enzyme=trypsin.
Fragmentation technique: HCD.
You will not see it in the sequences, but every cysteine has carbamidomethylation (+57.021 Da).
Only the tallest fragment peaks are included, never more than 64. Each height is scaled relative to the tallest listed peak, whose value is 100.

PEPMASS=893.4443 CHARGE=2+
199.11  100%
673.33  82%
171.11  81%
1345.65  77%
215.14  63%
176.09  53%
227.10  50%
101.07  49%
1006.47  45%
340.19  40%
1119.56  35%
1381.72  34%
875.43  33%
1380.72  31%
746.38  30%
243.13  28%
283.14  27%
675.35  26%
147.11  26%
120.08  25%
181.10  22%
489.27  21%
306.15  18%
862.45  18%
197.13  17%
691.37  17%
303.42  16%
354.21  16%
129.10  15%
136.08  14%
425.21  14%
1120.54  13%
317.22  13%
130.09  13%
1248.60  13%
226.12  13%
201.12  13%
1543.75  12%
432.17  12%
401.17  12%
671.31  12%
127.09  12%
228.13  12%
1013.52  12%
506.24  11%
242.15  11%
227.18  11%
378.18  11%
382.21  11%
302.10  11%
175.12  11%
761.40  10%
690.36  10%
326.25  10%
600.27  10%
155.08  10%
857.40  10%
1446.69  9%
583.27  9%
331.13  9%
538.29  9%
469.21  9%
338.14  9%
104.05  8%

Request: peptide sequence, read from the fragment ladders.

Precursor neutral mass is 1784.874 Da (m/z 893.4443, charge state 2+).

y series from the C-terminal end, starting value H2O + H+ (19.018):
y1 147.11: +128.09 = K
y3 317.22: +170.11 = maybe A + V, or G + L/I; order not shown
y5 489.27: +172.05 = maybe D + G; order not shown
y6 675.35: +186.08 = W
y7 746.38: +71.03 = A
y8 875.43: +129.05 = E
y9 1006.47: +131.04 = M
y10 1119.56: +113.09 = L/I
y11 1248.60: +129.04 = E
y12 1345.65: +97.05 = P
y13 1446.69: +101.04 = T
y14 1543.75: +97.06 = P
Interval from the last y ion to the full peptide (MH+): 242.13 = maybe E + L/I, or K + N; order not shown

b series | from N-terminus | start H+ (1.007):
b2 243.13: +242.12 = maybe E + L/I, or K + N; order not shown
b3 340.19: +97.06 = P
b5 538.29: +198.10 = maybe P + T; order not shown

Reading, N- to C-terminus: <gap 242.12>PTPELMEAW<gap 172.05><gap 170.11>K (unresolved stretches are given as masses). Any L could be I.

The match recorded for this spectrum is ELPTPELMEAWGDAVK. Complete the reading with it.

Gap 242.12 -> EL (242.127)
Gap 172.05 -> GD (172.048)
Gap 170.11 -> AV (170.106)
Total: 1784.865 Da calculated, 1784.874 Da from the precursor.

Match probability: 99%
Ion assignments: 147.11 -> y(1), 317.22 -> y(3), 489.27 -> y(5), 675.35 -> y(6), 746.38 -> y(7), 875.43 -> y(8), 1006.47 -> y(9), 1119.56 -> y(10), 1248.60 -> y(11), 1345.65 -> y(12), 673.33 -> y(12)²⁺, 1446.69 -> y(13), 1543.75 -> y(14), 243.13 -> b(2), 340.19 -> b(3), 538.29 -> b(5), 129.10 -> y(1)-H2O, 130.09 -> y(1)-NH3, 215.14 -> a(2), 171.11 -> int(AV), 181.10 -> int(PT-H2O), 199.11 -> int(PT), 227.10 -> int(PE), 425.21 -> int(PTPE), 600.27 -> int(PELME), 671.31 -> int(PELMEA), 104.05 -> imm(M)